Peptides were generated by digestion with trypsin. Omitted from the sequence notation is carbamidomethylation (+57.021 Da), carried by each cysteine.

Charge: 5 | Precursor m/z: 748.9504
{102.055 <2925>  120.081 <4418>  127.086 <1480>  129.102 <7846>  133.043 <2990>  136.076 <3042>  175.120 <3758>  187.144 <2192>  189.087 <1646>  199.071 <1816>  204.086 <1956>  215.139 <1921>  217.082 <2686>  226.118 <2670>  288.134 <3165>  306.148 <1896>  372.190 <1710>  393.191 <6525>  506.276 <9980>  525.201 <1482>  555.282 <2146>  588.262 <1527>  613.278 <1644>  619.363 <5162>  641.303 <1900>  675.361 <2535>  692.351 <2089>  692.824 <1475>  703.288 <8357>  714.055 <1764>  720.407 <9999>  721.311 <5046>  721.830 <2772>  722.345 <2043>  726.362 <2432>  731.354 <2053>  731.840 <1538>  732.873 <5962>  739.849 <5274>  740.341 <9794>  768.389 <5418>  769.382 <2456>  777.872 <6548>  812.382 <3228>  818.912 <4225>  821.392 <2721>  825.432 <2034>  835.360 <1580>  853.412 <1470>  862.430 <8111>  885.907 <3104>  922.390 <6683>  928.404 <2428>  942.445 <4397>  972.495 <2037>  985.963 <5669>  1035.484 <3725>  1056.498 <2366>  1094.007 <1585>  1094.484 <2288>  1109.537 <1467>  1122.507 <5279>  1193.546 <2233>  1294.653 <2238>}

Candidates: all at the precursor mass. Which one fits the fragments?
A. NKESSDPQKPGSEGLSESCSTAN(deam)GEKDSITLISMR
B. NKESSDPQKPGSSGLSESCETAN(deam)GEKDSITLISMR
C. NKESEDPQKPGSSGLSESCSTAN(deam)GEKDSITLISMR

Which one? C, NKESEDPQKPGSSGLSESCSTAN(deam)GEKDSITLISMR. b and y ions that find a matching peak: 18 for A, 10 for B and 22 for C.

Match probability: 95%
Fragment ions: 175.120: y1 +R | 393.191: y3 +SM | 506.276: y4 +I | 619.363: y5 +L | 720.407: y6 +T | 675.361: y12^2 | 732.873: y13^2 +N(deam) | 768.389: y14^2 +A | 818.912: y15^2 +T | 862.430: y16^2 +S | 942.445: y17^2 +C | 985.963: y18^2 +S | 1094.007: y20^2 +SE | 372.190: b3 +NKE | 588.262: b5 +SE | 703.288: b6 +D | 928.404: b8 +PQ | 1056.498: b9 +K | 692.824: b13^2 | 777.872: b15^2 +GL | 821.392: b16^2 +S | 885.907: b17^2 +E | 853.412: y16-H2O^2 | 226.118: b2-NH3 | 1193.546: b11-NH3 | 812.382: b16-H2O^2 | 1094.484: b21-H2O^2 | 187.144: internal IT-CO | 189.087: internal ST | 199.071: internal ES-H2O | 215.139: internal IT | 217.082: internal ES | 102.055: imm(E) | 133.043: imm(C(cam))